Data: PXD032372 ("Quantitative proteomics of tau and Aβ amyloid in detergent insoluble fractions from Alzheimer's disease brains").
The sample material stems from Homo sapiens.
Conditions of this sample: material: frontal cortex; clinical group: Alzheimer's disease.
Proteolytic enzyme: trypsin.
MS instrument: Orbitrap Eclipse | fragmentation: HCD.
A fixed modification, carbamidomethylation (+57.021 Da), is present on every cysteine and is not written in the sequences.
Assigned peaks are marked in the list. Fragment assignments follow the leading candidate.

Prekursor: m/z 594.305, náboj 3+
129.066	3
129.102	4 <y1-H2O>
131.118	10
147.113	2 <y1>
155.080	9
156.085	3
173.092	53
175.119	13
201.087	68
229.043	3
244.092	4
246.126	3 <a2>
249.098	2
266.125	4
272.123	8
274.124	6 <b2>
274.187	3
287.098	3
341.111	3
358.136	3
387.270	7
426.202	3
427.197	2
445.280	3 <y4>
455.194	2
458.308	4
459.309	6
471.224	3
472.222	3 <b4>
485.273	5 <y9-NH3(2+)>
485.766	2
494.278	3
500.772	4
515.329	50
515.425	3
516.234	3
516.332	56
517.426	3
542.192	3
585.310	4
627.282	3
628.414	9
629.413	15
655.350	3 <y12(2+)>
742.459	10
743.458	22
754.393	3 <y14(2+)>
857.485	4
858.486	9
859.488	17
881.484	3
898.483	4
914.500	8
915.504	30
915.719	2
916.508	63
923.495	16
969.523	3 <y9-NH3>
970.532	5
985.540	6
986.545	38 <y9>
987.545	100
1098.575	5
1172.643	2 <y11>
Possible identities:
#1 LCPTHADSLNNLANIK (probable)
Modified residues: only the fixed ones
Formula: C75H125N23O25S
Calculated monoisotopic mass: 1779.8938 Da
Bonds covered: 6 of 15
Protein: UDP-N-acetylglucosamine--peptide N-acetylglucosaminyltransferase 110 kDa subunit (OGT, O15294)
Protein positions: 322-337
Likely interfering peptide: AEAGDNLGALVR/2 at m/z 593.31, with y1 175.119, b2 201.087, b3 272.123, y2 274.187, y3 387.270, y4 458.308, y5 515.329, y6 628.414, y7 742.459, y8 857.485, y10 985.540